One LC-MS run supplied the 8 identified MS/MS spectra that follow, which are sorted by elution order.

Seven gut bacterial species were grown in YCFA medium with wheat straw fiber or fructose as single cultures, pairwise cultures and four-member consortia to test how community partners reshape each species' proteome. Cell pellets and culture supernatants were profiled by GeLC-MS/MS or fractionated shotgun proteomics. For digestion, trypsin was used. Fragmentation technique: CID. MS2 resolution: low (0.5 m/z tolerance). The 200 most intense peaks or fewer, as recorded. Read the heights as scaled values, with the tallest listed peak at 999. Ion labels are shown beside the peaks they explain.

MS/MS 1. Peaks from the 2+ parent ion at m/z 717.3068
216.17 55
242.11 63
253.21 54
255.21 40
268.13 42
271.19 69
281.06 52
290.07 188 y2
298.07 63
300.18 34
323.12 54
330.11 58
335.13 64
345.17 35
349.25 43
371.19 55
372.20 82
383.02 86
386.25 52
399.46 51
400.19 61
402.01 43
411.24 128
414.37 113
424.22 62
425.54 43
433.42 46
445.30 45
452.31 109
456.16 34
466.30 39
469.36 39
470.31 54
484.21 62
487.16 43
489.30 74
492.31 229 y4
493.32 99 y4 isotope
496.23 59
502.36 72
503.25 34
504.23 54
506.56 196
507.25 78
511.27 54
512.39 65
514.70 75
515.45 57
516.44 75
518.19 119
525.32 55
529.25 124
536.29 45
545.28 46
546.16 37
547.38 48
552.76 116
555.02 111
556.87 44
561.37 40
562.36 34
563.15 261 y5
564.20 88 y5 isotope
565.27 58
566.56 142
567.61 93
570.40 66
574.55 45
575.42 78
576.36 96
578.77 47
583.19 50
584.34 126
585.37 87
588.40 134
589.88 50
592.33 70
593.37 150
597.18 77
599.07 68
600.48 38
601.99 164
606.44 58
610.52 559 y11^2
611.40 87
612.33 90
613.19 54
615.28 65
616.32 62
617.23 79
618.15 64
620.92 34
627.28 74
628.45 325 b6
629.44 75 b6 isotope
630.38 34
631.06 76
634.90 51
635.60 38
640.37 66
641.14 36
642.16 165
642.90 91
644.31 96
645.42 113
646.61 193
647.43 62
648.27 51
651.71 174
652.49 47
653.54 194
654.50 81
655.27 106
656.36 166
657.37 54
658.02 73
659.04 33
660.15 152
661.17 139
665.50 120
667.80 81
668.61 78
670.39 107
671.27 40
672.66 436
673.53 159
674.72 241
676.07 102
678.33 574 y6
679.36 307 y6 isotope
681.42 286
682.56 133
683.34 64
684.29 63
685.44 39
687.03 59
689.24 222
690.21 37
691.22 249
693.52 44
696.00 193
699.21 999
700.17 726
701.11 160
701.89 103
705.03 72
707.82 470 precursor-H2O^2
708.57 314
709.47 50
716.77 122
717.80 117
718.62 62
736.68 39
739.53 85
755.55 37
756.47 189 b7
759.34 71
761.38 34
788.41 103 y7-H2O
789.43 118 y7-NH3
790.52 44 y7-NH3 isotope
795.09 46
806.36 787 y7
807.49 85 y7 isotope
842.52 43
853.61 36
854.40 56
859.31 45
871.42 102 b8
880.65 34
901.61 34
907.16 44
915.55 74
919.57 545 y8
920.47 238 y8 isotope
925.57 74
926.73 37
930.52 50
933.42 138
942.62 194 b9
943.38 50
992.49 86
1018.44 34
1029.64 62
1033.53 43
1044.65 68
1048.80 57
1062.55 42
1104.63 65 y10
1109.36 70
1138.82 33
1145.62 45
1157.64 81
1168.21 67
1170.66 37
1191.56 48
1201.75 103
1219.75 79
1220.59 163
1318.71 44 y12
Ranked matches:
- DVDGQLQDASDDR [near certain, 99%]
Molecular formula: C55H88N18O27; Calculated monoisotopic mass: 1432.6066 Da

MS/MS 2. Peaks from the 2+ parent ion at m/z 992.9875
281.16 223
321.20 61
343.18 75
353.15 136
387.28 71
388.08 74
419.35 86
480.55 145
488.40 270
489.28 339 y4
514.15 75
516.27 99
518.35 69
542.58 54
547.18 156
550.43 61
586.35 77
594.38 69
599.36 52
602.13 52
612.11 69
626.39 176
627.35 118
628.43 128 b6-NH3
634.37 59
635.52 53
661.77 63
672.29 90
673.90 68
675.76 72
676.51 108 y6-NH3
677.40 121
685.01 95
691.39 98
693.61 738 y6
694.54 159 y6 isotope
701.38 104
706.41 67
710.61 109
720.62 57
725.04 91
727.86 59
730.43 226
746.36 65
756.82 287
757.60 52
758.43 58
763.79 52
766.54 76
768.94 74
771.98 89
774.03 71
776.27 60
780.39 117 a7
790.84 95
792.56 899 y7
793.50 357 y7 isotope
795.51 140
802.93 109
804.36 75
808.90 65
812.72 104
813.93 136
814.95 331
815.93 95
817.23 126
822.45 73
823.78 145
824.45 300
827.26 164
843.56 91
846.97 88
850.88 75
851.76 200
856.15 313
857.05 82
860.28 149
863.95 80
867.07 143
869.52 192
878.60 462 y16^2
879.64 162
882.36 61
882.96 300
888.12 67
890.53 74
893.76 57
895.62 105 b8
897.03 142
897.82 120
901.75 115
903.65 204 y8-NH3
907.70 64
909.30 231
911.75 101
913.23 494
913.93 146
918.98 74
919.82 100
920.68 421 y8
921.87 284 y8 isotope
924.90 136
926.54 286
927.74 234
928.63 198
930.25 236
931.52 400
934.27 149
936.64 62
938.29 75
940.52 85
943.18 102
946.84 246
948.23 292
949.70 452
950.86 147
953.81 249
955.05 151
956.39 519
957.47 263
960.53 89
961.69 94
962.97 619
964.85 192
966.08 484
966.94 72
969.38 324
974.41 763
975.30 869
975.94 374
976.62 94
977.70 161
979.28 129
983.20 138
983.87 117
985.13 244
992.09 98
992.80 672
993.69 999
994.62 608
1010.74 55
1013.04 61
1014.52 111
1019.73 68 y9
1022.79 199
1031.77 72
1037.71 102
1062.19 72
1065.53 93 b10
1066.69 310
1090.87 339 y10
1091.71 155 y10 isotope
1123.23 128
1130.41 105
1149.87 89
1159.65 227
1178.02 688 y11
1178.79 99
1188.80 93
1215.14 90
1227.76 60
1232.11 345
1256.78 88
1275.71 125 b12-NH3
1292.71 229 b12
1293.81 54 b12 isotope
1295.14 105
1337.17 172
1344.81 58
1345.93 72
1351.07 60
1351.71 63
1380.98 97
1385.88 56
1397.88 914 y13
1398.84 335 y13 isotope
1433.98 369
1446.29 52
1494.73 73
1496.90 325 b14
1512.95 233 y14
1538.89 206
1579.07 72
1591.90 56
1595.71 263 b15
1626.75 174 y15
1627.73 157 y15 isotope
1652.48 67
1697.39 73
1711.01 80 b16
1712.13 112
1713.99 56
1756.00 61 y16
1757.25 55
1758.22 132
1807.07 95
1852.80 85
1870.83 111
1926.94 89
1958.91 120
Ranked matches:
- TQENDGYSAVQVGFVDKK [near certain, 99%]
Molecular formula: C86H133N23O31; Calculated monoisotopic mass: 1983.9538 Da

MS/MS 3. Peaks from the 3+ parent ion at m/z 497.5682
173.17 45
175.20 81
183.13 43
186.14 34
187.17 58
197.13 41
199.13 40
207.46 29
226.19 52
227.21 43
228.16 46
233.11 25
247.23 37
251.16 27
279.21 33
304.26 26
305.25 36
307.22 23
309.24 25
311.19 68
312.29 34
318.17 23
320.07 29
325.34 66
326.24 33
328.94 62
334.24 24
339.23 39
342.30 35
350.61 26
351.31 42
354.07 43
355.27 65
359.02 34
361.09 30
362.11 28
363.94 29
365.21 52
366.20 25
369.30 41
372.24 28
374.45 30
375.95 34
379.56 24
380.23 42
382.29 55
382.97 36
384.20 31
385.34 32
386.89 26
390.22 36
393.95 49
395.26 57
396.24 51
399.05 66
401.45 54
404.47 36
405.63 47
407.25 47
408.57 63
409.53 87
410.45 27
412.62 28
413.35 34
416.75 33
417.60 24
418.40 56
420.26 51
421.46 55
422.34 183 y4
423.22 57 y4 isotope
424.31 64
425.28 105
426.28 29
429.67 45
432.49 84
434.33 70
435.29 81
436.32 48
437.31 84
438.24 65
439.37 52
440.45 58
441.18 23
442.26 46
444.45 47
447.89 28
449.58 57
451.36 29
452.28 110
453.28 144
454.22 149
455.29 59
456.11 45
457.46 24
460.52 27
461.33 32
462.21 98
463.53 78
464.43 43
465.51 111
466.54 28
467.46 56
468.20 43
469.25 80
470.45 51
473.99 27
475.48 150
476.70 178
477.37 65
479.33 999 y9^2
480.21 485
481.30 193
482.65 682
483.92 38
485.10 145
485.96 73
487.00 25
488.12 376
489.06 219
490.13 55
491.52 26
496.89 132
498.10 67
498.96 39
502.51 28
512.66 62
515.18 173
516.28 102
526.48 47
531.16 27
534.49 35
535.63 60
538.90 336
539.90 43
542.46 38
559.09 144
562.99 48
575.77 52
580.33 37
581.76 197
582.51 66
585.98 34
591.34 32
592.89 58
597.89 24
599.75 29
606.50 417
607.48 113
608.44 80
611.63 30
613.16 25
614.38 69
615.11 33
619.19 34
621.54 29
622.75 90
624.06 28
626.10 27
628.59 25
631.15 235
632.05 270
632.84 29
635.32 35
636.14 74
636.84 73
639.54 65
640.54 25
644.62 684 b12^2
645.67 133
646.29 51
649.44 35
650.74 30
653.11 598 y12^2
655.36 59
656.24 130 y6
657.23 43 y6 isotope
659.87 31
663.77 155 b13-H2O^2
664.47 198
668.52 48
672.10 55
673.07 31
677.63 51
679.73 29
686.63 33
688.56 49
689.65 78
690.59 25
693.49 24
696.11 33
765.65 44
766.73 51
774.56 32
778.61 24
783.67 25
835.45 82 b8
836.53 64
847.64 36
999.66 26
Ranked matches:
- DAPHLDGEYAAFGK [very likely, 95%]
Molecular formula: C67H95N17O22; Calculated monoisotopic mass: 1489.6838 Da

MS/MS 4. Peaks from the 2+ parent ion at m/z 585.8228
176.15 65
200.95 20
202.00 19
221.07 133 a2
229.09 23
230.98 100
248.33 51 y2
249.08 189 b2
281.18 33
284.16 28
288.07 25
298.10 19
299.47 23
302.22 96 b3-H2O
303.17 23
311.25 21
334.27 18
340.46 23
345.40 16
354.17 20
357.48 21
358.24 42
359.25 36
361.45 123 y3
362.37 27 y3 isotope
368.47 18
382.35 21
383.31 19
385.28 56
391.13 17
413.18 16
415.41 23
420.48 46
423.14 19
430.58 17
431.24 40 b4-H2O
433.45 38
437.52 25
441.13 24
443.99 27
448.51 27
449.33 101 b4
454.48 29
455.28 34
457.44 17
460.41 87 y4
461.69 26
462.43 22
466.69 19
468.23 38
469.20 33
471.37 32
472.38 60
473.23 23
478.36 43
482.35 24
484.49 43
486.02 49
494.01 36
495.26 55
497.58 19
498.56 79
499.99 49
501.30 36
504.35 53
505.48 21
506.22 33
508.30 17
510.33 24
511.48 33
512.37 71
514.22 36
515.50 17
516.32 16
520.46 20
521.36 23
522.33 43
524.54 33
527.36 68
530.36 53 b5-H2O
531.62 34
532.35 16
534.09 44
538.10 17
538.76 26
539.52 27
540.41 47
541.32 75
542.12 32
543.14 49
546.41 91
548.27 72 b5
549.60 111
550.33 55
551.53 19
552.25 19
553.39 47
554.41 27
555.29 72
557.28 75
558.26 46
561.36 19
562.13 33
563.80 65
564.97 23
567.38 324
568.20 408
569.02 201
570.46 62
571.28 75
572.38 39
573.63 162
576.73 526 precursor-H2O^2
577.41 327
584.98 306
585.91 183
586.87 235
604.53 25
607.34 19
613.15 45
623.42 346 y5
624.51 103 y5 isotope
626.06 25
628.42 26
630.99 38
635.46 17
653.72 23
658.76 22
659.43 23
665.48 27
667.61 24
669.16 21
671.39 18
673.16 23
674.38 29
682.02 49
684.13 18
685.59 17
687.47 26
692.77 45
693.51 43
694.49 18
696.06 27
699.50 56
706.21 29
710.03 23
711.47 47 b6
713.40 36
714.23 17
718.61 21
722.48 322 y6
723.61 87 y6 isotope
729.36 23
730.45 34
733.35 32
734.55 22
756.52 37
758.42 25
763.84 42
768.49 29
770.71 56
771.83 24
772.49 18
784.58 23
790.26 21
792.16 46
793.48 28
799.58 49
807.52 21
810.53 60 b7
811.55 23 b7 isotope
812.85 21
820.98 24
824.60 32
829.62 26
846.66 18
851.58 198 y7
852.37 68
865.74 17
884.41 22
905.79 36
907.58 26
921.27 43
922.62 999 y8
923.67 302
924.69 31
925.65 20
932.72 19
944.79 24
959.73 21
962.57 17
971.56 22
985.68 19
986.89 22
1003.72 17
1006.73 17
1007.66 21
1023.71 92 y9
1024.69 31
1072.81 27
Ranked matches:
- FTAEVYVLTK [near certain, 99%]
Molecular formula: C56H87N11O16; Calculated monoisotopic mass: 1169.6332 Da

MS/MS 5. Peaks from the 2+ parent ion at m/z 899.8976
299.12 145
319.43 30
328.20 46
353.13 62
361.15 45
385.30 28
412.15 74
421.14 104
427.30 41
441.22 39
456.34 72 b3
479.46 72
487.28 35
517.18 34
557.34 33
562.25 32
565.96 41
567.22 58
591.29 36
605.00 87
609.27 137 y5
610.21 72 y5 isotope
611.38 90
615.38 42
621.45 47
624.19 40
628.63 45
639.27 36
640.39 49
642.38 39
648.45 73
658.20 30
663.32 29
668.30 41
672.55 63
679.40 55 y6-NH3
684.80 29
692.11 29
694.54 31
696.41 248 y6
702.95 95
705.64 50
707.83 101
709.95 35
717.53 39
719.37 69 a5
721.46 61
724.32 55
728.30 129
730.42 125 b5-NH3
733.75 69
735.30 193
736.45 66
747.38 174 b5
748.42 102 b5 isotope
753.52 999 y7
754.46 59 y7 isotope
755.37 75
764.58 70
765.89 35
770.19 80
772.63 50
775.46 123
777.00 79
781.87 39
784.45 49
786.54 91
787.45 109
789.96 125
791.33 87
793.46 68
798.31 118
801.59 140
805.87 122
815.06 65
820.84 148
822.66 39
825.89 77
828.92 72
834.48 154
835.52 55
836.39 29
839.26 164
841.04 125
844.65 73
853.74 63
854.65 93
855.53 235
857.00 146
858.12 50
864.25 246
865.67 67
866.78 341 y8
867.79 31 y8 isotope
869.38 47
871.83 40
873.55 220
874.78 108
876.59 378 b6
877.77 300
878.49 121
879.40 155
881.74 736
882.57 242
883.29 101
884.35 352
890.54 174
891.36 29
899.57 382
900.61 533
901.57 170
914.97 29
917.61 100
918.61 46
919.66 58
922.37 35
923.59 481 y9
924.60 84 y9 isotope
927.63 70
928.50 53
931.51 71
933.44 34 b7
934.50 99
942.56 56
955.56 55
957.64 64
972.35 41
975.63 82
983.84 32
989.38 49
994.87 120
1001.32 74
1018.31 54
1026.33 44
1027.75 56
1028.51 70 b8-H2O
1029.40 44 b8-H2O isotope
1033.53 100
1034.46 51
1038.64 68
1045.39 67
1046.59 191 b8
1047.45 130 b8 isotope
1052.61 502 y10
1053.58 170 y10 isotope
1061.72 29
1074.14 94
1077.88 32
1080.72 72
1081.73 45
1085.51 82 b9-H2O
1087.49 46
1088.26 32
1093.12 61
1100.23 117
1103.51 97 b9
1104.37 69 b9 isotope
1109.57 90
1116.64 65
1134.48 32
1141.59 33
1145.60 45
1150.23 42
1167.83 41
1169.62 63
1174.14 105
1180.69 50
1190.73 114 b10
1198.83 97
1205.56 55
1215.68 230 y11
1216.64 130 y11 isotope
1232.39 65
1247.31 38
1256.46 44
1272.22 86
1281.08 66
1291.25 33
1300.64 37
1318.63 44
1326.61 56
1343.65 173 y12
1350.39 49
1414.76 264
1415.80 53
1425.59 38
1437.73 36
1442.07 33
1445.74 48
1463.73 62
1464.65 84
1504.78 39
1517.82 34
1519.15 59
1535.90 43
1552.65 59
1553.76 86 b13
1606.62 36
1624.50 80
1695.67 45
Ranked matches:
- YYEQYEGLGSSFEAR [near certain, 99%]
Molecular formula: C81H111N19O28; Calculated monoisotopic mass: 1797.7846 Da

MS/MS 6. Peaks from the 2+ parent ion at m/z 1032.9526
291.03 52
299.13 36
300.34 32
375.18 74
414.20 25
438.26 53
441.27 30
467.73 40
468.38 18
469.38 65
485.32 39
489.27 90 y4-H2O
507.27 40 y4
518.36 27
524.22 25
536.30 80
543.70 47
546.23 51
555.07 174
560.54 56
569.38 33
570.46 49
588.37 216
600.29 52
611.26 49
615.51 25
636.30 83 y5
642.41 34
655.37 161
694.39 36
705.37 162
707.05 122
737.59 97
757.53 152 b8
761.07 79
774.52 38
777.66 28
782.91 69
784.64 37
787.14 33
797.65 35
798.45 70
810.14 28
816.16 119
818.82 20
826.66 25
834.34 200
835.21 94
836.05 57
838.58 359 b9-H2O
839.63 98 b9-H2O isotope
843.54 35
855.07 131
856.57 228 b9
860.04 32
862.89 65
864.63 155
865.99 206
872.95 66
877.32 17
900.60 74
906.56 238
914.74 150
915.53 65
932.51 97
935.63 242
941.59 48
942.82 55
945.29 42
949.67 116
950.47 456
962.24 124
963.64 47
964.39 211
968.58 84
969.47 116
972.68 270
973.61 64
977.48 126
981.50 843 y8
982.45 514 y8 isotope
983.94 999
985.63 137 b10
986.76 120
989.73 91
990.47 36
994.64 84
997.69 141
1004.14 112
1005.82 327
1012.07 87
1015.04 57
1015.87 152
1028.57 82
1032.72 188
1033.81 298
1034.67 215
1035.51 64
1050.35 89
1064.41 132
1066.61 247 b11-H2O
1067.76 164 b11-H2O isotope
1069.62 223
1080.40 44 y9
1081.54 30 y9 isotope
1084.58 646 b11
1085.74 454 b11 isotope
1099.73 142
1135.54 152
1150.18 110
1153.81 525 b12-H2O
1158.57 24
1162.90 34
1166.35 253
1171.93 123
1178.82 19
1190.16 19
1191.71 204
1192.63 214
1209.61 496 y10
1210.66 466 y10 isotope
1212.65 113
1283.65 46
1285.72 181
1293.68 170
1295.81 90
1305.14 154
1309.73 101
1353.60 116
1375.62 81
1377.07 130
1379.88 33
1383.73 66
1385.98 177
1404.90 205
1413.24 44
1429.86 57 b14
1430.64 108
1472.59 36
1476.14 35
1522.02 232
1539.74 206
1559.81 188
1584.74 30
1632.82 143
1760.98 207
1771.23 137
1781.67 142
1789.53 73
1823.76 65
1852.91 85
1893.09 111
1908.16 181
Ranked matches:
- AAAALEETVEVSEEETEEE [very likely, 90%]
Molecular formula: C84H133N19O41; Calculated monoisotopic mass: 2063.8906 Da

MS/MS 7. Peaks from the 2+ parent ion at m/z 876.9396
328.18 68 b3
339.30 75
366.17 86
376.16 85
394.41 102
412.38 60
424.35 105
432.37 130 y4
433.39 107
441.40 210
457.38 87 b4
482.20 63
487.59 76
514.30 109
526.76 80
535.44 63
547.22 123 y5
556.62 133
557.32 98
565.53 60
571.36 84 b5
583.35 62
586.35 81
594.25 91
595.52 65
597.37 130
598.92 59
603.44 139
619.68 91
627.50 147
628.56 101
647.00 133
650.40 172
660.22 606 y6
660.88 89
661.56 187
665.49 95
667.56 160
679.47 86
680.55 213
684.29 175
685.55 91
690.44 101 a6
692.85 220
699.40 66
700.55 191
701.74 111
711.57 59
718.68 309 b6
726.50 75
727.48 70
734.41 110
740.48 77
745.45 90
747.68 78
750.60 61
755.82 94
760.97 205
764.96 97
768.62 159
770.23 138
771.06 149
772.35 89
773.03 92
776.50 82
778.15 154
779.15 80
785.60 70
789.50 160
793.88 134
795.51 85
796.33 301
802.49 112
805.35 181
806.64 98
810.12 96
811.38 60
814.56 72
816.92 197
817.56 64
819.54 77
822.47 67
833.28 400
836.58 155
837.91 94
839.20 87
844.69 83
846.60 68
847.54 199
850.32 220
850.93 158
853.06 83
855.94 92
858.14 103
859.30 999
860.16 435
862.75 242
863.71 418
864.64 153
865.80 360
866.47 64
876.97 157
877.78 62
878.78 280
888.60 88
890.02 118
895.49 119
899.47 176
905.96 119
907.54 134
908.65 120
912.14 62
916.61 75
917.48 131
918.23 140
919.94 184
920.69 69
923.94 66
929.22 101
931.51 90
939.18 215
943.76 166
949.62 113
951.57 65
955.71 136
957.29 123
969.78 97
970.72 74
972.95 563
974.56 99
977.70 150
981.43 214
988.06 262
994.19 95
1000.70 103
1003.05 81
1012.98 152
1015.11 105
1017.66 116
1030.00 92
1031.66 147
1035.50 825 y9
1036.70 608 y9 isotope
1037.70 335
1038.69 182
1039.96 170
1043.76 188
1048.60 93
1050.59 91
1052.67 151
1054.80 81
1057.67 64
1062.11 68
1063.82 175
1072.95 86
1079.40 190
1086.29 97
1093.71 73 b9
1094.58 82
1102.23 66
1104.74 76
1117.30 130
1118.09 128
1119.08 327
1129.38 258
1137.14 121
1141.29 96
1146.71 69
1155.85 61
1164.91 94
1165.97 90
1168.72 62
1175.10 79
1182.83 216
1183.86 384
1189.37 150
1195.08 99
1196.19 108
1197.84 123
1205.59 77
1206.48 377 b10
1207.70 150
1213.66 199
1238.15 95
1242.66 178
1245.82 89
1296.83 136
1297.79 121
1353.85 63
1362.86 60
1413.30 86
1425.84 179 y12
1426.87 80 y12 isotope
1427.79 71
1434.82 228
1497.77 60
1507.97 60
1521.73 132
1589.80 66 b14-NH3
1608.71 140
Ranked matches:
- TIIENFYPDLDDAVK [near certain, 99%]
Molecular formula: C80H121N17O27; Calculated monoisotopic mass: 1751.8618 Da

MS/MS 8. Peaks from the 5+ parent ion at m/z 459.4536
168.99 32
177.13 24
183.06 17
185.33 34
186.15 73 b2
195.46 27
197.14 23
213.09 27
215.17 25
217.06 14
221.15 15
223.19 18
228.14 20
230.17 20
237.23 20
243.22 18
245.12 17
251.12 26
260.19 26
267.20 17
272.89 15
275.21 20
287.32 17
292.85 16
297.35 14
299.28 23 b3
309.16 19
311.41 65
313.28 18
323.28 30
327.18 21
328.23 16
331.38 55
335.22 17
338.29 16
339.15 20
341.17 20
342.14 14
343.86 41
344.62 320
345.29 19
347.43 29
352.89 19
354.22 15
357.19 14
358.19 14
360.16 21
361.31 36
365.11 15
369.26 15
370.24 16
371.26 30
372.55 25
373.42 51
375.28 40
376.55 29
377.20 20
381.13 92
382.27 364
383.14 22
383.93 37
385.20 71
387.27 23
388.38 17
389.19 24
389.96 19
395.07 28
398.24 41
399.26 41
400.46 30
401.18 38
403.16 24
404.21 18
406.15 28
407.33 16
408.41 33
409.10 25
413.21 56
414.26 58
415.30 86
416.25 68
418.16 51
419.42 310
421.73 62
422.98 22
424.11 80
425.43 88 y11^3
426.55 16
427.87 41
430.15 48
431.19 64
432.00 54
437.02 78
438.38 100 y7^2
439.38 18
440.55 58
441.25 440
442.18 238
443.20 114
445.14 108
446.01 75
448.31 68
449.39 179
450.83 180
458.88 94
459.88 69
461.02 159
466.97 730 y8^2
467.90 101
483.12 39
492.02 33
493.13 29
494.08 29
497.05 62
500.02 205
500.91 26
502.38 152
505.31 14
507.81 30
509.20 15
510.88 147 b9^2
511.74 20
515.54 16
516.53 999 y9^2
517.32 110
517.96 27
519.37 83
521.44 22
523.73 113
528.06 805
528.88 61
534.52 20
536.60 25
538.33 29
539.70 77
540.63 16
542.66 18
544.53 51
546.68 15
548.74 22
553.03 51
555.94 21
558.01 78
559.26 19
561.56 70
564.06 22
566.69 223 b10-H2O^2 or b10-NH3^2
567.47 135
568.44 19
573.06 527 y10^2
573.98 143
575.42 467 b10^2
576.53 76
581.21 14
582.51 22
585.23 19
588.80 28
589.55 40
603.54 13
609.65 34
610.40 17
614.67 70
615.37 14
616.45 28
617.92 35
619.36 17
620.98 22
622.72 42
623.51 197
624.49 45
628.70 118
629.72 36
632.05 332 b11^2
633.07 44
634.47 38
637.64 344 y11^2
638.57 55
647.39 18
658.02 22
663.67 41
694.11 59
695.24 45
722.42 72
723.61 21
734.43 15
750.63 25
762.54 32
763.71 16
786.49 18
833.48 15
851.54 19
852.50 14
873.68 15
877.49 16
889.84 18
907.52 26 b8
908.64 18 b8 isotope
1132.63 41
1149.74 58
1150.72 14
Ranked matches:
- GQLHLNDEIEIVGIKEETKK [near certain, 99%]
Molecular formula: C100H169N27O34; Calculated monoisotopic mass: 2292.2325 Da